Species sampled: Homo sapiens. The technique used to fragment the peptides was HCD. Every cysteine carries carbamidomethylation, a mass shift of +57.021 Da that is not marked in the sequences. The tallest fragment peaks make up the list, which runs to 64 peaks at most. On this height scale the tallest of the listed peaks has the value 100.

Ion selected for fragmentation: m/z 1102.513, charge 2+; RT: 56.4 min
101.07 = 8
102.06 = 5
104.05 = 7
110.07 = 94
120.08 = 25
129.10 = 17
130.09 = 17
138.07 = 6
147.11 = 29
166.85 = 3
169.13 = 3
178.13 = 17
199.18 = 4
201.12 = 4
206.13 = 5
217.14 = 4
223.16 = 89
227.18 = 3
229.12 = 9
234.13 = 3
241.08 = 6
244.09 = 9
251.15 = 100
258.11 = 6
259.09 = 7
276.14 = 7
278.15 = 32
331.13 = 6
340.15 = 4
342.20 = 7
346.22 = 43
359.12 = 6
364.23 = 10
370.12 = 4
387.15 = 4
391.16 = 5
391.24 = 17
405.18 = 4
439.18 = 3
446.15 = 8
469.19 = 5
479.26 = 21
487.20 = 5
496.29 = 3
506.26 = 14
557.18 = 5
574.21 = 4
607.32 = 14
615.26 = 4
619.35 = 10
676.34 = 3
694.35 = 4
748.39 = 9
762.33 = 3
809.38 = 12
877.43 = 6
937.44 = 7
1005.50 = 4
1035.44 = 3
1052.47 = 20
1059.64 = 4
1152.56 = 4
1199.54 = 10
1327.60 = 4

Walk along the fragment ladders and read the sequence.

The precursor's neutral mass is 2203.011 Da, given m/z 1102.513 and charge 2+.

Beginning at water plus a proton (19.018), read the y ions from the C-terminus:
y1 147.11: +128.09 = K
y2 278.15: +131.04 = M
y3 391.24: +113.09 = L/I
y4 506.26: +115.02 = D
y5 619.35: +113.09 = L/I
y6 748.39: +129.04 = E
y7 877.43: +129.04 = E
y8 1005.50: +128.07 = Q
y9 1152.56: +147.06 = F
The gap from the last y ion to the whole peptide (MH+) is 1051.46, which corresponds to a gap, left open

b ions: N-terminus first, starting mass one proton (1.007):
b2 251.15: +250.14 = a gap that fits H + L/I (order open)
b3 364.23: +113.08 = L/I
b4 479.26: +115.03 = D
b5 607.32: +128.06 = Q
b6 694.35: +87.03 = S
b7 809.38: +115.03 = D
b8 937.44: +128.06 = Q
b9 1052.47: +115.03 = D
b10 1199.54: +147.07 = F
b11 1327.60: +128.06 = Q

What the steps support is (250.14 Da)LDQSDQDFQEELDLMK; they leave the rest open. Leu and Ile weigh the same, so both are written L.

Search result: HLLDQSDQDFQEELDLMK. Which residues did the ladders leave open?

The gap of 250.14 is HL, calculated 250.143.
Total: 2203.010 Da calculated, 2203.011 Da from the precursor.

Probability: 99%
Labelled peaks: immonium Q 101.07; immonium E 102.06; immonium M 104.05; immonium H 110.07; immonium F 120.08; y1-H2O 129.10; y1-NH3 130.09; y1 147.11; int. LL-CO 199.18; int. LD-CO 201.12; a2 223.16; int. LL 227.18; int. LD 229.12; int. EE-H2O 241.08; int. DQ 244.09; b2 251.15; int. QE 258.11; int. EE 259.09; int. FQ 276.14; y2 278.15; int. DQS 331.13; int. LLD 342.20; b3-H2O 346.22; int. DQD 359.12; b3 364.23; int. QEE 387.15; int. QDF 391.16; y3 391.24; int. FQE 405.18; int. DQSD 446.15; b4 479.26; int. EELD 487.20; y4 506.26; b5 607.32; y5 619.35; b6-H2O 676.34; b6 694.35; y6 748.39; b7 809.38; y7 877.43; b8 937.44; y8 1005.50; b9-NH3 1035.44; b9 1052.47; y9 1152.56; b10 1199.54; b11 1327.60